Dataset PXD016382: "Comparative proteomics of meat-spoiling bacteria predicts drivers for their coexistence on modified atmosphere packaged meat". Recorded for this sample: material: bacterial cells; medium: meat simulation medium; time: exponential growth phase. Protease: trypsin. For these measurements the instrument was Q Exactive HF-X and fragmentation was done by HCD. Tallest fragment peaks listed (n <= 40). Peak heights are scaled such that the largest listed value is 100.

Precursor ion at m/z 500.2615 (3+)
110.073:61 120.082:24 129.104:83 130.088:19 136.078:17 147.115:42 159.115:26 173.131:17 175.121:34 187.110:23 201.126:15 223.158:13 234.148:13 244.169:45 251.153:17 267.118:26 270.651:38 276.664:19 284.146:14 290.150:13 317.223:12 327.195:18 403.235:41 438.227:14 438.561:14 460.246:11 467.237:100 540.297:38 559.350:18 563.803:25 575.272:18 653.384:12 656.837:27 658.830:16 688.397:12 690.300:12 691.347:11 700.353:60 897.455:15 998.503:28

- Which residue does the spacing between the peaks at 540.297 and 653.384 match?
  Observed 113.087, residue mass 113.084, matched to leucine or isoleucine (L/I).

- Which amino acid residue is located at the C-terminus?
  The residue is arginine (R).

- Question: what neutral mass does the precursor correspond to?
  Taking the proton mass 1.00728 off the m/z and then multiplying by 3 gives 1497.763 Da.

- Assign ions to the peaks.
  110.073 imm. H
159.115 a2
175.121 y1
187.110 b2
223.158 internal-LH-CO
251.153 internal-LH
270.651 y4++
290.150 y2
327.195 y5++
403.235 y3
438.227 y11+++
438.561 y11+++ iso1
467.237 y12+++
540.297 y4
563.803 y9++
653.384 y5
656.837 y11++
691.347 y12-H2O++
700.353 y12++
897.455 y7
998.503 y8

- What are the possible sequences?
  - VSGEKTDELHIDR 99%